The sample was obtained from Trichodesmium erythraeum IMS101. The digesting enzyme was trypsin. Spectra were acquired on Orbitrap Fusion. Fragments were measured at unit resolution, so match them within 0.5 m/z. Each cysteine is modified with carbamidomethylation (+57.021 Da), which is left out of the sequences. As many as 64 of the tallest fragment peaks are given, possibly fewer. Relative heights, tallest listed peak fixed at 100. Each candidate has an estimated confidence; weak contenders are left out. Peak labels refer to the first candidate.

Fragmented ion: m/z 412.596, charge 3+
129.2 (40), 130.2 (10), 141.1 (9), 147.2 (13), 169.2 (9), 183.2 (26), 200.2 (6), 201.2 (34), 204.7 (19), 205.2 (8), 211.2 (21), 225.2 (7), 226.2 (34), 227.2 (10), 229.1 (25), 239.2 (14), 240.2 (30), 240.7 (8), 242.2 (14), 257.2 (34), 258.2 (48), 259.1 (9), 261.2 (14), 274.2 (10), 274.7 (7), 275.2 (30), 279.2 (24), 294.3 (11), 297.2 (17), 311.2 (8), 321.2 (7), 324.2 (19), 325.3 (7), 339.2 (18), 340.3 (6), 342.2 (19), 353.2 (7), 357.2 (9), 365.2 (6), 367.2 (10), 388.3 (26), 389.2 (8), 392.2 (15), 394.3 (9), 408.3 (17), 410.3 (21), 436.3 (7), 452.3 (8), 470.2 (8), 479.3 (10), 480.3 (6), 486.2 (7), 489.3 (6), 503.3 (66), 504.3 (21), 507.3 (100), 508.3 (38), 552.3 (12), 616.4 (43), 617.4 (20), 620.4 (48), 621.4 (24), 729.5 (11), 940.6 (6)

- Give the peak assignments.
  147.2: y1 +K, 275.2: y2 +Q, 388.3: y3 +I, 503.3: y4 +D, 616.4: y5 +I, 729.5: y6 +I, 365.2: y6++, 470.2: y8++ +PI, 169.2: b2 +AP, 297.2: b3 +K, 394.3: b4 +P, 507.3: b5 +I, 620.4: b6 +I, 367.2: b7++ +I, 129.2: y1-H2O, 257.2: y2-H2O, 486.2: y4-NH3, 279.2: b3-H2O, 489.3: b5-H2O, 141.1: a2, 389.2: y3 M+1, 504.3: y4 M+1, 508.3: b5 M+1, 617.4: y5 M+1, 621.4: b6 M+1

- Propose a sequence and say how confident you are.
  APKPIIIDIQK
Reliability: near certain, 99%
Not ruled out: nothing close

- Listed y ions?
  y1, y2, y3, y4, y5, y6 and y8.

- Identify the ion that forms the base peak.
  m/z 507.3 corresponds to b5, i.e. the first 5 residues (APKPI), charge 1+.